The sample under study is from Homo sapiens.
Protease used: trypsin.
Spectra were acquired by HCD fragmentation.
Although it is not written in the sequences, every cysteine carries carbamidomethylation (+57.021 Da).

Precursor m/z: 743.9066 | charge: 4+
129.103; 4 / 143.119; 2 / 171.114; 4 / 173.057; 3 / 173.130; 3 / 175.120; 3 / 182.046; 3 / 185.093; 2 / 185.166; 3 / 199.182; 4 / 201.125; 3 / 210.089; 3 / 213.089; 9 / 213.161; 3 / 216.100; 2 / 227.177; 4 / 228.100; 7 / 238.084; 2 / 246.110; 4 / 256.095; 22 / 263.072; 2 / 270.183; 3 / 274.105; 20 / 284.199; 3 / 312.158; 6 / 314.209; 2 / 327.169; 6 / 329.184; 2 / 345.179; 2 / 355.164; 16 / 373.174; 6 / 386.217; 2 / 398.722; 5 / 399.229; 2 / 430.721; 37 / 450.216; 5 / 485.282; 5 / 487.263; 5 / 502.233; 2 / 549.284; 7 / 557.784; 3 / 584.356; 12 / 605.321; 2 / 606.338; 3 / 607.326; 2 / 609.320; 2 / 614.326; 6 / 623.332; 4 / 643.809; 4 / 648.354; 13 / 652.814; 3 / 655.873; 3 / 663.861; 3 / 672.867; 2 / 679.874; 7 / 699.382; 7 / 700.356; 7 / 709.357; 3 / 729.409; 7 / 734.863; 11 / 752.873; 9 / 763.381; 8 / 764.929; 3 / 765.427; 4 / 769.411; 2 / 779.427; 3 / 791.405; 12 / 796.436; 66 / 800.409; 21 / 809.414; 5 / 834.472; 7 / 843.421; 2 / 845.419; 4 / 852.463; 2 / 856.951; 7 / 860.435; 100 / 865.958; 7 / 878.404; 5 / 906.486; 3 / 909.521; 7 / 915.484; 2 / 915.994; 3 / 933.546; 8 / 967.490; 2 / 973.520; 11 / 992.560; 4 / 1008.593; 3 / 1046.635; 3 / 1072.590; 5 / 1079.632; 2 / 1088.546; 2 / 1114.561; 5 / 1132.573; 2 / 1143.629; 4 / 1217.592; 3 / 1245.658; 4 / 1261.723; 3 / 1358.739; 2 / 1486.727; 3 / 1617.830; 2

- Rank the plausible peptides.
  DGTVFDSRPIESLSLIVAVIPDVVQM(+15.99)R 99%

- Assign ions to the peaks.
  860.435: y7, 796.436: y7-CH4SO, 430.721: y7²⁺, 256.095: b3-H2O, 800.409: b15-H2O²⁺, 274.105: b3, 355.164: b4-H2O, 648.354: y5, 584.356: y5-CH4SO, 973.520: y8, 213.089: internal PD, 752.873: b14²⁺, 763.381: y6, 549.284: y4, 865.958: b16²⁺, 909.521: y8-CH4SO, 856.951: b16-H2O²⁺, 699.382: y6-CH4SO, 700.356: b13-H2O²⁺, 312.158: internal PDV, 373.174: b4, 398.722: y7-CH4SO²⁺, 450.216: y3, 1072.590: y9, 487.263: y8²⁺, 878.404: b8, 809.414: b15²⁺, 246.110: a3, 199.182: internal LI-CO, 643.809: b12-H2O²⁺, 171.114: internal VA, 1143.629: y10, 227.177: internal LI, 213.161: internal IV, 709.357: b13²⁺, 652.814: b12²⁺, 1008.593: y9-CH4SO, 201.125: internal TV, 284.199: internal IVA, 173.057: b2, 173.130: internal TV-CO, 1486.727: b14-H2O, 915.994: b17²⁺ M+1, 185.166: internal IV-CO, 270.183: internal VAV, 175.120: y1, 1217.592: b11, 906.486: b17-H2O²⁺, 314.209: internal LSL, 1079.632: y10-CH4SO, 143.119: internal VA-CO, 345.179: a4, 915.484: b17²⁺, 386.217: y3-CH4SO, 185.093: internal PD-CO, 1617.830: b15, 1088.546: b10, 502.233: b5-H2O

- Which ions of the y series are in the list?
  y1, y3, y4, y5, y6, y7, y8, y9 and y10.

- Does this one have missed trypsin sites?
  There are none.